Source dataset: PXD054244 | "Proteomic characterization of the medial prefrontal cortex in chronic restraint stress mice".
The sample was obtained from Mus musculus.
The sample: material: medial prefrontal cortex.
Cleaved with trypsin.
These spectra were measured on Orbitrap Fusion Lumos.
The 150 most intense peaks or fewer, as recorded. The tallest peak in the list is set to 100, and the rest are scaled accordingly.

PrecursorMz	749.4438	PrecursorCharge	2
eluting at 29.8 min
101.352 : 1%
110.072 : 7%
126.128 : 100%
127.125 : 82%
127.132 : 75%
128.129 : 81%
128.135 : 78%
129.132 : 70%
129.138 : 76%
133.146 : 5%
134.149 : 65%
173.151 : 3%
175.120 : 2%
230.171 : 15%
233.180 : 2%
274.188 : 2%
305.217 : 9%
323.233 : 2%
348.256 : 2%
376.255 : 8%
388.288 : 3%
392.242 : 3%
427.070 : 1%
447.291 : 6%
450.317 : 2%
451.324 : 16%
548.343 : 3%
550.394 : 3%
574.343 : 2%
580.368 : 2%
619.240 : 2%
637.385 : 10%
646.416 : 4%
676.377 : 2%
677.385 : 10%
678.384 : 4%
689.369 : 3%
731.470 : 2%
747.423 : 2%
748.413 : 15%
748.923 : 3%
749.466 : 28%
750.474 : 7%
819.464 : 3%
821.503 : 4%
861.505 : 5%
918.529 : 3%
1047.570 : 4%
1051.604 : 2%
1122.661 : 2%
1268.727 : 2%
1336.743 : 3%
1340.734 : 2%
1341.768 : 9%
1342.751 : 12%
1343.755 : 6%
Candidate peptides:
- (+304.21)-AATEALGEK(+304.21) (confident)
Modifications: a TMTpro tag on the N-terminus and a TMTpro tag on K9 | Calculated monoisotopic mass: 1496.8696 Da | Precursor error: +2.3 ppm | Bond coverage: 7 of 8 | Protein match: Myosin phosphatase Rho-interacting protein (Mprip, P97434) | Neutral mass: 1496.873 Da | Order taken from the database: A5-L6
Assigned peaks:
  126.128 reporter ion
  127.125 reporter ion
  128.129 reporter ion
  128.135 reporter ion
  129.138 reporter ion
  127.132 reporter ion
  129.132 reporter ion
  134.149 reporter ion
  451.324 y1
  637.385 y3
  677.385 b4
  305.217 tag ion
  376.255 b1
  447.291 b2
  861.505 b6
  133.146 reporter ion
  1047.570 b8
  821.503 y5
  678.384 b4 M+1
  918.529 b7
  548.343 b3
  348.256 a1
  1051.604 y7
  580.368 y2